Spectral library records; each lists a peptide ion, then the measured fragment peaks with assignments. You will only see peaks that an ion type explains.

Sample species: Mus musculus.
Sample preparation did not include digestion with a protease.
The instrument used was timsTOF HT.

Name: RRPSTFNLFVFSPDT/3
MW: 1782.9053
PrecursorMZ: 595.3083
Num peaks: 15
235.093 5 y2+
314.136 3 y3-H2O+
332.148 30 y3+
419.177 5 y4+
486.776 9 b8++
560.301 5 b9++
589.308 43 precursor-H2O+++
609.841 18 b10++
683.376 11 b11++
717.887 13 b12-H2O++
718.389 25 b12-NH3++
726.892 100 b12++
823.918 3 b14-H2O++
832.930 23 b14++
842.438 4 b7-NH3+
Match probability: 99%